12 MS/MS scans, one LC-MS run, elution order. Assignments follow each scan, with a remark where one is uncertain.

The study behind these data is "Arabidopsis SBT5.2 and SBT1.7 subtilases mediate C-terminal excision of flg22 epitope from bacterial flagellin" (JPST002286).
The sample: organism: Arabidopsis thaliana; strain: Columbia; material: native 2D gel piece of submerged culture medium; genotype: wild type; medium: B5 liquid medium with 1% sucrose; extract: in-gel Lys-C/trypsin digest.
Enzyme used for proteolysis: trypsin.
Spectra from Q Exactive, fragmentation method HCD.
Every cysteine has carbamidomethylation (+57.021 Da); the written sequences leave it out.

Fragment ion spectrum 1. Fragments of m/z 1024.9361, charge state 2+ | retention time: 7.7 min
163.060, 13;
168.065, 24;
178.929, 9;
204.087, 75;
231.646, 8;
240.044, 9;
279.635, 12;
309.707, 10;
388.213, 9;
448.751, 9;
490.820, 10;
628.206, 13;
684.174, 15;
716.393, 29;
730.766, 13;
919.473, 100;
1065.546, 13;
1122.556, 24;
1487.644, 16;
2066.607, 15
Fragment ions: no ion series assigned
Likeliest peptide: unidentified

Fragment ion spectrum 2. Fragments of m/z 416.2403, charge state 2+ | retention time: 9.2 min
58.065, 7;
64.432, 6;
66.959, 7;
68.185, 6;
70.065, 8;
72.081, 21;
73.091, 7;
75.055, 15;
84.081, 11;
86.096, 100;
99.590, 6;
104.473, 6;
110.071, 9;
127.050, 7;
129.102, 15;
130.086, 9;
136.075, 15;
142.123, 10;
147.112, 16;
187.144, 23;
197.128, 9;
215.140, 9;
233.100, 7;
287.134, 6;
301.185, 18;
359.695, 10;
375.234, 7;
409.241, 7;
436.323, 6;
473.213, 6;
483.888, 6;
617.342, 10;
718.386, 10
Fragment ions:
ion	m/z
imm. L/I	86.096
a2+	187.144
imm. V	72.081
y1+	147.112
imm. Y	136.075
y1-H2O+	129.102
imm. K-NH3	84.081
y6+	718.386
y6++	359.695
y5+	617.342
imm. H	110.071
b2-H2O+	197.128
y1-NH3+	130.086
b2+	215.140
y3+	409.241
internal TAHY	473.213
Likeliest peptide: LTAHYVK
Conf.: 0.60
Alternative assignments: another sequence or form 0.40

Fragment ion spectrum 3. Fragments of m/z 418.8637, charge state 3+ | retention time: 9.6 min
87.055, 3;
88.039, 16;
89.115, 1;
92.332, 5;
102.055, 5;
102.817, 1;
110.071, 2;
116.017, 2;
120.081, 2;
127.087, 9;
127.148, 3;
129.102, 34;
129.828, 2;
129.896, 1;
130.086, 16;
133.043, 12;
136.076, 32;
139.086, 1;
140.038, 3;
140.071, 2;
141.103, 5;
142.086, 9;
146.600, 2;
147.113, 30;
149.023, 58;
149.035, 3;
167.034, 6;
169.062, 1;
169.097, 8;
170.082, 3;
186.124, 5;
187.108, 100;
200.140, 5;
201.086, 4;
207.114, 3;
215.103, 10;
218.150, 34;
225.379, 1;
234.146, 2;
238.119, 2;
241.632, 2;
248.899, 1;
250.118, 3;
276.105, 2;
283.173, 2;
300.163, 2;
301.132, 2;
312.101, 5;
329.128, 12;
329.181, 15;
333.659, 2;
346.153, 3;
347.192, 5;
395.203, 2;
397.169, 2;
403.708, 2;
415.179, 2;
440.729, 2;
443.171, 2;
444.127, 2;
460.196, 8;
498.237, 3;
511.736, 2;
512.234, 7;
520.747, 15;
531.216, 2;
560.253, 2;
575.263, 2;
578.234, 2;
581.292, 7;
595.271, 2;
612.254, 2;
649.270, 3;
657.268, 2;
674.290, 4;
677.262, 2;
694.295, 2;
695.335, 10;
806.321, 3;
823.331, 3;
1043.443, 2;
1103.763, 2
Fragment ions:
ion	m/z
a2+	187.108
y1-H2O+	129.102
y2+	218.150
imm. Y	136.076
y1+	147.113
y1-NH3+	130.086
a1+	88.039
y8++	520.747
y3-H2O+	329.181
imm. C(cam)	133.043
b2+	215.103
y8-NH3++	512.234
imm. E	102.055
y3+	347.192
y2-H2O+	200.140
internal EA	201.086
imm. N	87.055
y8-H2O++	511.736
y7++	440.729
Likeliest peptide: DVCKNYQEAK
Conf.: 0.80
Alternative assignments: another sequence or form 0.20

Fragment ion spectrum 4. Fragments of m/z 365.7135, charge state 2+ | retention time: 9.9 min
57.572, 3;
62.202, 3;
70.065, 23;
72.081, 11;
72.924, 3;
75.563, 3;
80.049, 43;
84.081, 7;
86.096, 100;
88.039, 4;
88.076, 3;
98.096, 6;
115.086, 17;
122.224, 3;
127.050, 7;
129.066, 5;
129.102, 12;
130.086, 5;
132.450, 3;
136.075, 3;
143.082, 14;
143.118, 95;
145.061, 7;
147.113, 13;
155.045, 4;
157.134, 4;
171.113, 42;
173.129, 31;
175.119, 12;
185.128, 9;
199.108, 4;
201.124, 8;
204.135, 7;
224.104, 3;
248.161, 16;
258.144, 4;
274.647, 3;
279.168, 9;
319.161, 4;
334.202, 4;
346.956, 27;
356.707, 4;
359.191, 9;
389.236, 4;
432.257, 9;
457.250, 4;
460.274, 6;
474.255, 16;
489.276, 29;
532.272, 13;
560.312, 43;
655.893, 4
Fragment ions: no ion series assigned
Likeliest peptide: no peptide assigned

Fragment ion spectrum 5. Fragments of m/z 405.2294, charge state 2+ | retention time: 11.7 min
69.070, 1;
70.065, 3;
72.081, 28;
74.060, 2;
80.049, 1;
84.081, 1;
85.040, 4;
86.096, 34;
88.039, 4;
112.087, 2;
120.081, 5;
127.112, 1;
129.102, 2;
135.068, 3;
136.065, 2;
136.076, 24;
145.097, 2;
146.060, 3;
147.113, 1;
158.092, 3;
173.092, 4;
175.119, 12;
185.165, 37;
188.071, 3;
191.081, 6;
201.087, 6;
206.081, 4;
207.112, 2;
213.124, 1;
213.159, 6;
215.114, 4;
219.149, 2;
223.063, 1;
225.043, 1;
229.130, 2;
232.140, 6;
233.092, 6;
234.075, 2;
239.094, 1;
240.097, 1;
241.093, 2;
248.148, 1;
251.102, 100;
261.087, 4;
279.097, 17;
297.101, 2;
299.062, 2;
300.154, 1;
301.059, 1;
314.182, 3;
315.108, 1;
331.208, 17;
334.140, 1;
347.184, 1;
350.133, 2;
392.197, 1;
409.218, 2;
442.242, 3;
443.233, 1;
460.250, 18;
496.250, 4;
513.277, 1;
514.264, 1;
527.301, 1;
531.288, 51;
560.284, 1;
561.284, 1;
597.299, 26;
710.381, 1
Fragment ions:
ion	m/z
a2+	185.165
imm. L/I	86.096
imm. V	72.081
y5+	597.299
imm. Y	136.076
y1+	175.119
b2+	213.159
y4+	496.250
y1-NH3+	158.092
imm. R-NH3	112.087
y3+	409.218
imm. T	74.060
y2-NH3+	229.130
y6+	710.381
y3-NH3+	392.197
y6-NH3++	347.184
Likeliest peptide: VITSYAR
Conf.: 0.75
Alternative assignments: another sequence or form 0.25

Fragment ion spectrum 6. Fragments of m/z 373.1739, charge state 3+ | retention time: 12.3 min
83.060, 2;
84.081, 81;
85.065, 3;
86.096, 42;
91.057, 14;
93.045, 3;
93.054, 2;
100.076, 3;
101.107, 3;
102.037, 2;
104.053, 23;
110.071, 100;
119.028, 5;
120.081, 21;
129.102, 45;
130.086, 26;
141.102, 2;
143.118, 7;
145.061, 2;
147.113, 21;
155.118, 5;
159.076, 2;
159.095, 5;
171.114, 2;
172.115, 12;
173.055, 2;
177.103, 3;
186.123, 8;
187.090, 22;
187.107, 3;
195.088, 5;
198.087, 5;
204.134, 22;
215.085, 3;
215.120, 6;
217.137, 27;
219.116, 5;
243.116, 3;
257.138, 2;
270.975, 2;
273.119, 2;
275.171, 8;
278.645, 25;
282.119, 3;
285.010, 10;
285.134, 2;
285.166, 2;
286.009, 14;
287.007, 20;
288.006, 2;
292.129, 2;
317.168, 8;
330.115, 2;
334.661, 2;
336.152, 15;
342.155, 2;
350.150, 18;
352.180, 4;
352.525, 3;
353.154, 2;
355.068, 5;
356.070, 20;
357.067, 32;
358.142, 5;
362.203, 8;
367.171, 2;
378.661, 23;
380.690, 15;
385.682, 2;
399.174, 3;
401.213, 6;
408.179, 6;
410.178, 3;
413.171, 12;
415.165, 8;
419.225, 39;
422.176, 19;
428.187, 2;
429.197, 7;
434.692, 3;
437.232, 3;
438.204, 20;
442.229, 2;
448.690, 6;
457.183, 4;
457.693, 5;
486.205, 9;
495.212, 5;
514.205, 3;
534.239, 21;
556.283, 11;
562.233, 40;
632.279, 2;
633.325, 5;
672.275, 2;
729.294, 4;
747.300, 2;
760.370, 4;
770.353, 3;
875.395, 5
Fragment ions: no ion series assigned
Likeliest peptide: no peptide assigned
Some peaks fit a peptide that may have been co-isolated: M(+15.99)VIGFHGSAGK, 3+, precursor 373.86. Ions: y1+ 147.113, y2+ 204.134, y3+ 275.171, y4+ 362.203, y5+ 419.225, y6+ 556.283, y8+ 760.370

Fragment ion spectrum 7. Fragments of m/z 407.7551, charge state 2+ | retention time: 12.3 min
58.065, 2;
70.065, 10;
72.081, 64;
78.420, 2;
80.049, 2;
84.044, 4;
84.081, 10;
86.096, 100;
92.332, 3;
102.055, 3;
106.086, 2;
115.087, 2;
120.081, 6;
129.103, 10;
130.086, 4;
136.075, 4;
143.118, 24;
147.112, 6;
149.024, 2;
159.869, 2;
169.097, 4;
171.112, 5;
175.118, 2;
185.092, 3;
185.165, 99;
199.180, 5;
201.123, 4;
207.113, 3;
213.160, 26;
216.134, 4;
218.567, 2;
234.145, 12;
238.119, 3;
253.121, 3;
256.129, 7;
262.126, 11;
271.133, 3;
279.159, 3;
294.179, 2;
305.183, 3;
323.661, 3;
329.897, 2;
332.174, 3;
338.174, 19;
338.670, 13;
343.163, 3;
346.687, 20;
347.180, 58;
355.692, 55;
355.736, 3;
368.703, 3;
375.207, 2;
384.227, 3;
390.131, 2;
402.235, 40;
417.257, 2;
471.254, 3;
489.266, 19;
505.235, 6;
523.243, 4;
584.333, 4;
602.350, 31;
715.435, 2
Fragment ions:
ion	m/z
imm. L/I	86.096
a2+	185.165
imm. V	72.081
y4+	402.235
y6+	602.350
b2+	213.160
y5+	489.266
y2+	234.145
y1-H2O+	129.103
imm. P	70.065
imm. K-NH3	84.081
internal SPA	256.129
y1+	147.112
y6-H2O+	584.333
internal PA	169.097
y1-NH3+	130.086
y2-H2O+	216.134
internal IS	201.123
internal SP	185.092
y3+	305.183
y5-H2O+	471.254
y4-H2O+	384.227
internal SPAS	343.163
internal SPA-H2O	238.119
y7+	715.435
Likeliest peptide: VIISPASK
Conf.: 0.99
Modifications: none; Explained intensity: 62%; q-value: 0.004

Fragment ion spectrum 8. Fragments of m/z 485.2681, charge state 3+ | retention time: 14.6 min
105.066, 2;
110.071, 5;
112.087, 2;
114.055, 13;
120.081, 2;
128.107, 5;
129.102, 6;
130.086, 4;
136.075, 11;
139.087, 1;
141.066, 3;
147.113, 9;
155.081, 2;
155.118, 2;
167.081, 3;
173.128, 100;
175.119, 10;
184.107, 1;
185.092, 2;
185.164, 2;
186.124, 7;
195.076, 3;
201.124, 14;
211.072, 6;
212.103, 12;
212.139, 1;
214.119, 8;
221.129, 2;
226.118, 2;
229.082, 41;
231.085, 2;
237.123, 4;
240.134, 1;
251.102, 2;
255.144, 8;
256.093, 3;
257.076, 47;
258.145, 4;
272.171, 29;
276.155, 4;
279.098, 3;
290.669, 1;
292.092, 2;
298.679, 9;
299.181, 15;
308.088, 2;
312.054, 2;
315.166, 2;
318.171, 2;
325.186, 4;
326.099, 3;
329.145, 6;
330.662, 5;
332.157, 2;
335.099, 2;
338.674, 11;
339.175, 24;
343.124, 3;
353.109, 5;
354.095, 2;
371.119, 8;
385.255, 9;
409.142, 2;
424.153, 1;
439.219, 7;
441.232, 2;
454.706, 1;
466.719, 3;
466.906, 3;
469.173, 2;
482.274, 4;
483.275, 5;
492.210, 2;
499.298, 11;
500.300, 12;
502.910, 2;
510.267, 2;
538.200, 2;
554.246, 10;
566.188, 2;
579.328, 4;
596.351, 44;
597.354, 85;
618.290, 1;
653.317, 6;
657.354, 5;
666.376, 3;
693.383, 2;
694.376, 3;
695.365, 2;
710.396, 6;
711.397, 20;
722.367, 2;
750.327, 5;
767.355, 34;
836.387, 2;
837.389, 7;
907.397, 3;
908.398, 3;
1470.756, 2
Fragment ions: no ion series assigned
Likeliest peptide: unknown
Some peaks fit a peptide that may have been co-isolated: SINVDYEK, 2+, precursor 484.24. Ions: y1+ 147.113, b2+ 201.124, y2+ 276.155, b3+ 315.166, y3+ 439.219, y4+ 554.246, y5+ 653.317, y6+ 767.355

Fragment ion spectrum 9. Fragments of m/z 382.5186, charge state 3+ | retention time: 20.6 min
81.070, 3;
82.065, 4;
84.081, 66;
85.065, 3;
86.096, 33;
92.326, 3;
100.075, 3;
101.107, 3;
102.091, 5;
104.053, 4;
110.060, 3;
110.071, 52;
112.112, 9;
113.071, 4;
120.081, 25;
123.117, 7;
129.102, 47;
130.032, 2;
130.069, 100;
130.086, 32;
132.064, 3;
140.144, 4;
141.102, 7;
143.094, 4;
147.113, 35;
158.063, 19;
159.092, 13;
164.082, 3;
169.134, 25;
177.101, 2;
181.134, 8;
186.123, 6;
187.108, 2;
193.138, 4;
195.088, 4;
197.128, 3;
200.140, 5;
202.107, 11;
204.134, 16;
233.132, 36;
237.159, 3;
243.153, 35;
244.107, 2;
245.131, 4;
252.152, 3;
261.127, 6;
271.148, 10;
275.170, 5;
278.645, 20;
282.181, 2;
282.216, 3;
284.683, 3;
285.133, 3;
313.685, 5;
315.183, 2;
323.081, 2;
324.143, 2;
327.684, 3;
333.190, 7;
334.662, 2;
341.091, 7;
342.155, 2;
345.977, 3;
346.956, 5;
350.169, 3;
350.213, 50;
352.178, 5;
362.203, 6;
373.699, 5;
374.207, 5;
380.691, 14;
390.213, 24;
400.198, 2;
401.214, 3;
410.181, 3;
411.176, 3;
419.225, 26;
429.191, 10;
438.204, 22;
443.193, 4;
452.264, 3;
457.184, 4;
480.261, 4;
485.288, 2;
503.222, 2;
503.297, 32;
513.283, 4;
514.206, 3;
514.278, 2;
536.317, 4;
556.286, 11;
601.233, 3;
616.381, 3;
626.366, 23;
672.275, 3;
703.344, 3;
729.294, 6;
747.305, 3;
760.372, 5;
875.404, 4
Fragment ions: no ion series assigned
Likeliest peptide: unassigned

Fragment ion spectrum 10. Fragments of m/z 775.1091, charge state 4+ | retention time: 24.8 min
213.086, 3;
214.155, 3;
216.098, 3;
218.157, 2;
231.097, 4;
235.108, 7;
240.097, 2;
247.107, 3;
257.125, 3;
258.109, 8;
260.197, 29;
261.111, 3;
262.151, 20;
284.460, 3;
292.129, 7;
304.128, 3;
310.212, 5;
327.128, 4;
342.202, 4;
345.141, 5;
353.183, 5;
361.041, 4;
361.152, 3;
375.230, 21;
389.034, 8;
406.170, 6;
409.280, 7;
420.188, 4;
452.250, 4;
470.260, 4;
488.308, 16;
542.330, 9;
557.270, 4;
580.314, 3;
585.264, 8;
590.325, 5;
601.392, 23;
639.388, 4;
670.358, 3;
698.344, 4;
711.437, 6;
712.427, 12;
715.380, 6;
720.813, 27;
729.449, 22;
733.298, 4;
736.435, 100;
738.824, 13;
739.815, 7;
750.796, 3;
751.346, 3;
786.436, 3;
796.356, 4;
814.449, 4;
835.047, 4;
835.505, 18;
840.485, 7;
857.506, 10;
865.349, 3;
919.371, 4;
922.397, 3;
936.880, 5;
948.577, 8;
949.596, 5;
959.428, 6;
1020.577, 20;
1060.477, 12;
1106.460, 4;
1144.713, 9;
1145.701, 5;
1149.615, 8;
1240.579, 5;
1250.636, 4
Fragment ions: no ion series assigned
Likeliest peptide: no reliable match
Some peaks fit a peptide that may have been co-isolated: FSGNPVLVPPPGIGAK, 2+, precursor 775.44. Ions: b2+ 235.108, b3+ 292.129, b4+ 406.170, y6+ 542.330, b7+ 715.380, y8+ 736.435, b8+ 814.449, y9+ 835.505, y12+ 1144.713

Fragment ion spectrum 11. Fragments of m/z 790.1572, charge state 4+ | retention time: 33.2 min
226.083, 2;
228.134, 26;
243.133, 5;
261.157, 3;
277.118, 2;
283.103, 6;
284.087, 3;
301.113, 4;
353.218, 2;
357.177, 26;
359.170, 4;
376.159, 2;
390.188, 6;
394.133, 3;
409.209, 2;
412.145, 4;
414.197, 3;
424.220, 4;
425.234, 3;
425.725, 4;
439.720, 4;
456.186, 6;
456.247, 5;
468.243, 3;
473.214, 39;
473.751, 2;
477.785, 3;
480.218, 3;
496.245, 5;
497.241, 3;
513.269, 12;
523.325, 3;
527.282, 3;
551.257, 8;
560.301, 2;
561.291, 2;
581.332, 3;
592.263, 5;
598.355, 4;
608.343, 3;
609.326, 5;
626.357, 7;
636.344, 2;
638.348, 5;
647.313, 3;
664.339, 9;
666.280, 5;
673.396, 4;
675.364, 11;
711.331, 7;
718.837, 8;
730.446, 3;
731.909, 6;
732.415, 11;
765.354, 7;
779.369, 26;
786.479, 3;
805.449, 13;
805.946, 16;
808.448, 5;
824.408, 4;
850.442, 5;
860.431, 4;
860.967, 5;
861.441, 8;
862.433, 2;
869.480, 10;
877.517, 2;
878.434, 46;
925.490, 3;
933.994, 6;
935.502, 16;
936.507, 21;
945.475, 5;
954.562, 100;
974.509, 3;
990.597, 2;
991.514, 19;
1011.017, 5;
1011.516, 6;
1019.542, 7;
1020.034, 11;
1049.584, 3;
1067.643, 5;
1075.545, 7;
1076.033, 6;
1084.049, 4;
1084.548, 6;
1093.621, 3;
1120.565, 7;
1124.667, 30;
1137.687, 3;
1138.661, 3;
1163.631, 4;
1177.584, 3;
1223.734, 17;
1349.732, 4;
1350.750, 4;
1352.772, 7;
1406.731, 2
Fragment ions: no ion series assigned
Likeliest peptide: no reliable match
Some peaks fit a peptide that may have been co-isolated: NLEVGIPALLQDGIK, 2+, precursor 790.46. Ions: b2+ 228.134, b3+ 357.177, b4+ 456.247, b5+ 513.269, y5+ 560.301, y9+ 954.562, y10+ 1067.643, y11+ 1124.667, y12+ 1223.734, y13+ 1352.772

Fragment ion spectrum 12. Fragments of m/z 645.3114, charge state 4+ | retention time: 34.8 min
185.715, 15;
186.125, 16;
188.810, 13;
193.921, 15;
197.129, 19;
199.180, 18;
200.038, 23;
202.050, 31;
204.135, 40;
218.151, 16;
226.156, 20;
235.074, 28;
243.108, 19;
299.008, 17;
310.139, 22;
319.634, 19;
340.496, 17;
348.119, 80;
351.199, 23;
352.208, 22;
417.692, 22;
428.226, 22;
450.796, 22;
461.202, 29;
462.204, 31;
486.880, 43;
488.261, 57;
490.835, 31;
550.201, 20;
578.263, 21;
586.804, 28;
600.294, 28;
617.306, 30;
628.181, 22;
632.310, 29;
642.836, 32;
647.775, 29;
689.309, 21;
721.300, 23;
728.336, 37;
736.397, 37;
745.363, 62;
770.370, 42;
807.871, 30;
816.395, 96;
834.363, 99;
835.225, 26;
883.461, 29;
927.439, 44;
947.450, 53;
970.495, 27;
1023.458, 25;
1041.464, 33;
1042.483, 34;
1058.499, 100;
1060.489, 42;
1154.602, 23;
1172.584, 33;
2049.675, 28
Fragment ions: no ion series assigned
Likeliest peptide: unidentified